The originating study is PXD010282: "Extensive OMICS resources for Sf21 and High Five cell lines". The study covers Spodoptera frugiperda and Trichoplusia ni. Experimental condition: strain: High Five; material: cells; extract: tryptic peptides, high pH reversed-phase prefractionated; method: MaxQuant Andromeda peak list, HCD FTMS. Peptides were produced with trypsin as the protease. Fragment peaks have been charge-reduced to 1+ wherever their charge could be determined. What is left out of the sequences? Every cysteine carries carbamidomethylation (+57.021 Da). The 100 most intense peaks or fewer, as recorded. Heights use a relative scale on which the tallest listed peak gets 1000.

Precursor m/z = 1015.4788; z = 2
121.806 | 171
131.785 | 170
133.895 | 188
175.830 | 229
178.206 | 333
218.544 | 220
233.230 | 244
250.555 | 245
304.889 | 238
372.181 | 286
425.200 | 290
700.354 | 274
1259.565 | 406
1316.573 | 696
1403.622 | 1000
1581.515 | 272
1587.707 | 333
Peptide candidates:
#1 EEIAALSGPSEFNEFYAR | toss-up, 60%
Precursor neutral mass: 2028.943 Da
Matched peaks: {"372.181": "b3", "425.200": "b4-H2O", "1259.565": "y10", "1316.573": "y11", "1403.622": "y12"}